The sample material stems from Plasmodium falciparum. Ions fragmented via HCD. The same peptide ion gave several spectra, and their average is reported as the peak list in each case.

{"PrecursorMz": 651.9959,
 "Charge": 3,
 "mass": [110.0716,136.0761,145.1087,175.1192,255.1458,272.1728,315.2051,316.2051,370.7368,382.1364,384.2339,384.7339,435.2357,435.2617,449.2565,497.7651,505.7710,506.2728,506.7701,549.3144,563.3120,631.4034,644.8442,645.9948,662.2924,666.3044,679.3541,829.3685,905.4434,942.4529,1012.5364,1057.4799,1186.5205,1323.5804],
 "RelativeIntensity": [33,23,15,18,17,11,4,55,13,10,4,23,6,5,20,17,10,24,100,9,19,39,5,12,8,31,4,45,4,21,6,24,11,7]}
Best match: (itraq4)-K(itraq4)VDHEDIYC(cam)AYPR
Assignment confidence: very high, 99%
Runners-up: none found
PTMs: an iTRAQ 4-plex tag on the N-terminus, an iTRAQ 4-plex tag on K1 and carbamidomethylation on C9
Chemical formula: C81[13C]6H132N22[15N]2O25S
Theoretical neutral mass: 1952.9658 Da
Explained intensity: 92%
Bond coverage: 10 of 12
Stretches of unproven order: K1-D3
Fragment matches: immonium H at 110.0716 | immonium Y at 136.0761 | cleaved tag at 145.1087 | y1 at 175.1192 | y2-NH3 at 255.1458 | y2 at 272.1728 | b3++ at 316.2051 | internal DHE at 382.1364 | b4++ at 384.7339 | y3 at 435.2357 | b5++ at 449.2565 | b6-H2O++ at 497.7651 | y4 at 506.2728 | b6++ at 506.7701 | b7++ at 563.3120 | b3 at 631.4034 | b8++ at 644.8442 | precursor-H2O+++ at 645.9948 | y10++ at 662.2924 | y5 at 666.3044 | y6 at 829.3685 | y7 at 942.4529 | b6 at 1012.5364 | y8 at 1057.4799 | y9 at 1186.5205 | y10 at 1323.5804